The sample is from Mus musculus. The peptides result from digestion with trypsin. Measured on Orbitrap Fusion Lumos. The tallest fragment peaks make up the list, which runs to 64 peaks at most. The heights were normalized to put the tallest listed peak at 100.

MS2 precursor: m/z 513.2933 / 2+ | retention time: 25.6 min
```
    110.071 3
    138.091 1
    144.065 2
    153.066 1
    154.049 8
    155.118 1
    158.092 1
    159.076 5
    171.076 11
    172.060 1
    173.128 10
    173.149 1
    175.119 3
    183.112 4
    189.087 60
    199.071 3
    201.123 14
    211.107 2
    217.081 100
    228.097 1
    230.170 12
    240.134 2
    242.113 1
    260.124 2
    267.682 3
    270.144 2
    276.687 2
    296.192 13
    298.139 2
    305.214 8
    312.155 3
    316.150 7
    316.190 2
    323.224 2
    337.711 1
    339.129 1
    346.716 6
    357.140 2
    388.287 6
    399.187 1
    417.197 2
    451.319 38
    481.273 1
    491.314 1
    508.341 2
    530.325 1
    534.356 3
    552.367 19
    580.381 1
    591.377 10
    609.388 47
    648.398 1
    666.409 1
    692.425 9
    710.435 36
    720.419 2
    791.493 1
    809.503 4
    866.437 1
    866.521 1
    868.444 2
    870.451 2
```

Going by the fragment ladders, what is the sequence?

Charge 2+ and m/z 513.2933 put the neutral mass of the precursor at 1024.572 Da.

y ladder from the C-terminus, baseline water + proton = 19.018:
y1 451.319: +432.301 = K(+304.21)
y2 552.367: +101.048 = T
y3 609.388: +57.021 = G
y4 710.435: +101.047 = T
y5 809.503: +99.068 = V
The whole peptide (MH+) lies 216.08 above the last y ion, matching maybe D + T, or E + S; order not shown

From the N-terminus, the b series, with one proton (1.007) as its origin:
b2 217.081: +216.074 = maybe D + T, or E + S; order not shown
b3 316.150: +99.069 = V
b4 417.197: +101.047 = T
Whole peptide (MH+, less water) minus the last b ion: 590.37 = an unresolved gap

So far the sequence reads (216.074 Da)VTGTK(tmtpro), with masses in place of the unread parts.

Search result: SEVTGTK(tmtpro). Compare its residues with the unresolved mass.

The gap of 216.074 is SE, calculated 216.075.
Its calculated mass is 1024.573 Da, and the precursor gives 1024.572.

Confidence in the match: 98%
Peak labels: 451.319 is y1; 552.367 is y2; 609.388 is y3; 710.435 is y4; 809.503 is y5; 217.081 is b2; 316.150 is b3; 417.197 is b4; 534.356 is y2-18; 591.377 is y3-18; 692.425 is y4-18; 346.716 is y4-18^2; 791.493 is y5-18; 199.071 is b2-18; 298.139 is b3-18; 399.187 is b4-18; 189.087 is a2; 159.076 is int. TG; 173.128 is int. VT-28; 183.112 is int. VT-18; 201.123 is int. VT; 242.113 is int. TGT-18; 260.124 is int. TGT; 305.214 is whole tag